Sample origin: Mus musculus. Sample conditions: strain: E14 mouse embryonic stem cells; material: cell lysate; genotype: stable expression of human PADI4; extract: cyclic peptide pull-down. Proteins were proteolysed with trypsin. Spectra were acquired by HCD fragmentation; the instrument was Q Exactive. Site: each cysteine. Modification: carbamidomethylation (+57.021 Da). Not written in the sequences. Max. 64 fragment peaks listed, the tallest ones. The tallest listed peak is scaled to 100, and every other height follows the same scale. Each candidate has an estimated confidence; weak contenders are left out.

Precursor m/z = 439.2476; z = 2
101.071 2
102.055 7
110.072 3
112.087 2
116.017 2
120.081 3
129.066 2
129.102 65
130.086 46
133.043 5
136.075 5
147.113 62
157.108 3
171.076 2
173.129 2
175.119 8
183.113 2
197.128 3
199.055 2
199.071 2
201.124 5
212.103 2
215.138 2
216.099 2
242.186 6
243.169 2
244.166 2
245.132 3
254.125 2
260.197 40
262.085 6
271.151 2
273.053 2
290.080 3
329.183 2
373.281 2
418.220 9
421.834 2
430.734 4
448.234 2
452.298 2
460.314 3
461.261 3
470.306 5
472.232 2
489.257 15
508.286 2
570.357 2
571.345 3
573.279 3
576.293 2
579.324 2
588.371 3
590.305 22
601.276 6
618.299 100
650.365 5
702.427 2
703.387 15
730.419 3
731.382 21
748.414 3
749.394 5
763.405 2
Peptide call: RNFAELK
Estimated probability: 98%
Elemental formula: C39H64N12O11
Monoisotopic mass: 876.4818 Da
Error: -1.3 ppm
Explained intensity: 79%
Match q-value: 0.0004
Taxon: Mus musculus
Residues the ladder does not order: R1-N2
Marked peaks:
101.071 2 unknown
102.055 7 imm. E
110.072 3 unknown
112.087 2 imm. R-NH3
116.017 2 unknown
120.081 3 imm. F
129.066 2 unknown
129.102 65 y_1-H2O
130.086 46 y_1-NH3
133.043 5 unknown
136.075 5 unknown
147.113 62 y_1
157.108 3 unknown
171.076 2 unknown
173.129 2 unknown
175.119 8 unknown
183.113 2 unknown
197.128 3 unknown
199.055 2 unknown
199.071 2 unknown
201.124 5 unknown
212.103 2 unknown
215.138 2 unknown
216.099 2 unknown
242.186 6 y_2-H2O
243.169 2 y_2-NH3
244.166 2 unknown
245.132 3 b_4++
254.125 2 b_2-NH3
260.197 40 y_2
262.085 6 unknown
271.151 2 b_2
273.053 2 unknown
290.080 3 unknown
329.183 2 unknown
373.281 2 unknown
418.220 9 b_3
421.834 2 unknown
430.734 4 p-NH3++
448.234 2 unknown
452.298 2 unknown
460.314 3 unknown
461.261 3 a_4
470.306 5 unknown
472.232 2 b_4-NH3
489.257 15 b_4
508.286 2 unknown
570.357 2 unknown
571.345 3 unknown
573.279 3 unknown
576.293 2 unknown
579.324 2 unknown
588.371 3 unknown
590.305 22 a_5
601.276 6 b_5-NH3
618.299 100 b_5
650.365 5 unknown
702.427 2 unknown
703.387 15 a_6
730.419 3 unknown
731.382 21 b_6
748.414 3 unknown
749.394 5 unknown
763.405 2 unknown